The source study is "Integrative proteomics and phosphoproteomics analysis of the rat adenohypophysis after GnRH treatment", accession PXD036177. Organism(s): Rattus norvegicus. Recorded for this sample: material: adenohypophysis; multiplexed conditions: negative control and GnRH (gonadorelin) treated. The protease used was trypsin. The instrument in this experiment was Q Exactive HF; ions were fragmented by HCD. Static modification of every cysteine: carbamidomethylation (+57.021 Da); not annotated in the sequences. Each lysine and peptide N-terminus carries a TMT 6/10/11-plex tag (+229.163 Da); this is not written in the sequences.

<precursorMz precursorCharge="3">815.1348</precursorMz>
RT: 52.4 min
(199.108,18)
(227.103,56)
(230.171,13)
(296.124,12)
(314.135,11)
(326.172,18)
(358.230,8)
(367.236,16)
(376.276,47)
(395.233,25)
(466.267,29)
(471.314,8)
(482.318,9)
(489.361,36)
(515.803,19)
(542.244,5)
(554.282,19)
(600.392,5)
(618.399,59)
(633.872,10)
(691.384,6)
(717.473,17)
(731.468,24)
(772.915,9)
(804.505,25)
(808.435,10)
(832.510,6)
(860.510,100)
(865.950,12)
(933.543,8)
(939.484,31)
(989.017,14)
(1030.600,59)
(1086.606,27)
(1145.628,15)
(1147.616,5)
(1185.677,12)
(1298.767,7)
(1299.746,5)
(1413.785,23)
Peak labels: 376.276 is y1 +K | 489.361 is y2 +L | 618.399 is y3 +E | 717.473 is y4 +V | 804.505 is y5 +S | 933.543 is y6 +E | 1030.600 is y7 +P | 515.803 is y7++ | 1145.628 is y8 +D | 358.230 is b1 +Q | 471.314 is b2 +L | 731.468 is b4 +FL | 860.510 is b5 +E | 1086.606 is b7 +PE | 1185.677 is b8 +V | 1298.767 is b9 +L | 1413.785 is b10 +D | 600.392 is y3-H2O | 832.510 is a5 | 199.108 is EP-CO internal | 227.103 is EP internal | 296.124 is PES-H2O internal | 314.135 is PES internal | 326.172 is PEV internal | 542.244 is PESVE internal | 554.282 is PEVLD internal | 230.171 is intact tag
Peptide candidates: {"QLFLEPEVLDPESVELK": "high, 99%"}
Modifications: only the fixed ones
Chemical formula: C107[13C]8H185N21[15N]2O34
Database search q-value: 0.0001
From protein: Flap endonuclease 1 (Fen1, Q5XIP6)
Location: 281-297
Taxon: Rattus norvegicus
Precursor neutral mass: 2442.383 Da
Order not fixed by the main ion series: F3-L4, P6-E7